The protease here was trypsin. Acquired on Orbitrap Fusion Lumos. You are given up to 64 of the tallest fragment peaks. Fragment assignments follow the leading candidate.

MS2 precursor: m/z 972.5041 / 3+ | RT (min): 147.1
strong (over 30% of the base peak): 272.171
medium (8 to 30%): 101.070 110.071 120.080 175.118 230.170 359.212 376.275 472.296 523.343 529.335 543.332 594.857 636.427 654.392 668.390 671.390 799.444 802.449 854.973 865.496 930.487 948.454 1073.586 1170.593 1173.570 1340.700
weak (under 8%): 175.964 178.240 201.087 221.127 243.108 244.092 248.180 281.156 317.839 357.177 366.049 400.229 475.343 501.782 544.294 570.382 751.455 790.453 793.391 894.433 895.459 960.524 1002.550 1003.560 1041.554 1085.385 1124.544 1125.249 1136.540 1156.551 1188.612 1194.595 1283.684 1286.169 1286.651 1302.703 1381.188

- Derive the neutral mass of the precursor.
  2914.490 Da. Working: subtract the proton mass 1.00728 from the m/z, then multiply by 3.

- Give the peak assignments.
  376.275 [y1] | 523.343 [y2] | 636.427 [y3] | 751.455 [y4] | 865.496 [y5] | 1002.550 [y6] | 501.782 [y6++] | 1073.586 [y7] | 1188.612 [y8] | 359.212 [b1] | 472.296 [b2] | 543.332 [b3] | 671.390 [b4] | 799.444 [b5] | 930.487 [b6] | 1173.570 [b8] | 1286.651 [b9] | 1170.593 [y8-H2O] | 1283.684 [y9-H2O] | 1156.551 [b8-NH3] | 201.087 [int AE] | 244.092 [int QD] | 357.177 [int QDI] | 101.070 [immonium Q] | 110.071 [immonium H] | 120.080 [immonium F] | 230.170 [whole tag]

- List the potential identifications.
  1) (tmt)-ELAQQMQDIQAEIDAHNDIFK(tmt): 99%

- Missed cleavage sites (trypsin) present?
  Zero missed sites.

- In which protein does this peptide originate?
  Utrophin (UTRN, A0ABI7X2K6), residues 2491 to 2511.